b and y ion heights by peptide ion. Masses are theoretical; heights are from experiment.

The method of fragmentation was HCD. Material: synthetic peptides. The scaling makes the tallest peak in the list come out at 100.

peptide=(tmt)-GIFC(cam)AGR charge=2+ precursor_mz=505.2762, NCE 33
175.119 100 y1
232.140 9 y2
287.192 28 b1
303.178 12 y3
400.276 50 b2
463.208 13 y4
547.344 54 b3
610.277 24 y5
707.375 41 b4
723.361 8 y6
778.412 31 b5
835.433 36 b6

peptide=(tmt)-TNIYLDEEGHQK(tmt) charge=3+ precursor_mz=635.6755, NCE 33
321.200 65 y3^2+
331.218 7 b1
349.711 38 y4^2+
376.276 70 y1
414.232 16 y5^2+
445.261 18 b2
478.754 17 y6^2+
504.334 100 y2
536.267 6 y7^2+
558.345 46 b3
592.809 4 y8^2+
641.393 16 y3
674.341 3 y9^2+
698.415 24 y4
701.346 8 b10^2+
721.408 32 b4
765.375 5 b11^2+
827.457 6 y5
834.492 11 b5
949.519 25 b6
956.500 3 y6
1071.527 6 y7
1078.562 11 b7
1184.611 3 y8
1207.604 8 b8
1264.626 12 b9
1347.674 1 y9

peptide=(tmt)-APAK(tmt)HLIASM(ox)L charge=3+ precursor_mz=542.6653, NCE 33
132.102 4 y1
279.137 21 y2
301.207 10 b1
366.169 14 y3
413.781 27 b4^2+
437.206 7 y4
469.297 2 b3
482.311 100 b5^2+
538.853 87 b6^2+
550.291 3 y5
595.395 68 b7^2+
630.913 50 b8^2+
663.394 2 y10^2+
674.429 20 b9^2+
747.947 4 b10^2+